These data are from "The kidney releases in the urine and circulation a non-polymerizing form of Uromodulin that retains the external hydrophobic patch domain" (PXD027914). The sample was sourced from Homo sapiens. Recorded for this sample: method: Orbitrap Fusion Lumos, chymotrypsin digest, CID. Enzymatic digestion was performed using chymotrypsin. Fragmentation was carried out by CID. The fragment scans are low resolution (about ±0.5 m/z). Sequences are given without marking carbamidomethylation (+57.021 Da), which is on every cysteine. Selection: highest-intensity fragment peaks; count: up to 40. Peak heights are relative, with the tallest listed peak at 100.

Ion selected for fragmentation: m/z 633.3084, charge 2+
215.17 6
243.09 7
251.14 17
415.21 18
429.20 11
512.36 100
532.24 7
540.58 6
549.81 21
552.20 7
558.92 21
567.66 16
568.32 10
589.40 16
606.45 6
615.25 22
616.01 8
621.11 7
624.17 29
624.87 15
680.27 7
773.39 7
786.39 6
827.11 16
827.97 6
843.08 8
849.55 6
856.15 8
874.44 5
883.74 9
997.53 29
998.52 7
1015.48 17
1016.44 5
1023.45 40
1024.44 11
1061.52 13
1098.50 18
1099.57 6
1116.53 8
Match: ELPFKGDDITM
Reliability: very high, 99%
Runners-up: none in contention
Monoisotopic mass: 1264.6009 Da
Error: +1.0 ppm
Intensity explained: 58%
Cleavages seen: 4 of 10
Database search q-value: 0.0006
Observed mass: 1264.602 Da
Annotation: 215.17 a2, 243.09 b2, 251.14 y2, 512.36 y9++, 558.92 b10++, 615.25 b5, 624.17 precursor-H2O++, 874.44 a8, 997.53 b9-H2O, 1015.48 b9, 1016.44 b9 isotope, 1023.45 y9, 1024.44 y9 isotope, 1098.50 b10-H2O, 1116.53 b10